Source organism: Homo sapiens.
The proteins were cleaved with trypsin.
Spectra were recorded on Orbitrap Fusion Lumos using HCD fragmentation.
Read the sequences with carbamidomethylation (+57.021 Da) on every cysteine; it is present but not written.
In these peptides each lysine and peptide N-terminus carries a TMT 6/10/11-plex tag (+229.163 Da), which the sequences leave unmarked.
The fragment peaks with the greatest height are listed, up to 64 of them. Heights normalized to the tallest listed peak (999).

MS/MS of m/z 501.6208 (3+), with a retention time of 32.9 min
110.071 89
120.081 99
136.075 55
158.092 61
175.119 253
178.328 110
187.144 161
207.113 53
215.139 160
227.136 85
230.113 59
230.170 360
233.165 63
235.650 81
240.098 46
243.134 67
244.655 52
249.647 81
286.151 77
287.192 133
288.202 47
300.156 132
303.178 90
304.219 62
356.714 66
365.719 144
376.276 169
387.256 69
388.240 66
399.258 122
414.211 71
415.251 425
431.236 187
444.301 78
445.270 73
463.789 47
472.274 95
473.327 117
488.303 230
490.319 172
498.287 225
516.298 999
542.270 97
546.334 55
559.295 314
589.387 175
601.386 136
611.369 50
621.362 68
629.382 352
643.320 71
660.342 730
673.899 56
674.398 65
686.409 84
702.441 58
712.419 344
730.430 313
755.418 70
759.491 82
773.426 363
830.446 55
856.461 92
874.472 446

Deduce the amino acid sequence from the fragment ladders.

Precursor m/z 501.6208, charge 3+, neutral mass 1501.841 Da.

The y ladder begins at 19.018 (water plus a proton) and is read from the C-terminus:
y1 175.119: +156.101 = R
y2 303.178: +128.059 = Q
y3 431.236: +128.058 = Q
y4 559.295: +128.059 = Q
y5 660.342: +101.047 = T
y6 773.426: +113.084 = L/I
y7 874.472: +101.046 = T
Interval from the last y ion to the full peptide (MH+): 628.38 = unidentified residues

From a start of one proton (1.007), the b ions read from the N-terminal end:
b1 287.192: +286.185 = G with the terminal +229.16
b2 415.251: +128.059 = Q
b3 516.298: +101.047 = T
b4 629.382: +113.084 = L/I
b5 730.430: +101.048 = T

The peptide comes out as GQTLTLTQQQR, calculated mass 1501.842 Da. Note that the steps do not separate L from I.

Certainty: 99%
Marked peaks:
| m/z | ion |
|---|---|
| 516.298 | b3 |
| 660.342 | y5 |
| 874.472 | y7 |
| 415.251 | b2 |
| 773.426 | y6 |
| 230.170 | whole tag |
| 629.382 | b4 |
| 712.419 | b5-H2O |
| 559.295 | y4 |
| 730.430 | b5 |
| 175.119 | y1 |
| 488.303 | a3 |
| 498.287 | b3-H2O |
| 431.236 | y3 |
| 187.144 | int(TL-CO) |
| 215.139 | int(TL) |
| 601.386 | a4 |
| 287.192 | b1 |
| 542.270 | y4-NH3 |
| 856.461 | y7-H2O |
| 303.178 | y2 |
| 286.151 | y2-NH3 |
| 414.211 | y3-NH3 |
| 643.320 | y5-NH3 |
| 755.418 | y6-H2O |
| 387.256 | a2 |
| 158.092 | y1-NH3 |
| 230.113 | int(QT) |
| 611.369 | b4-H2O |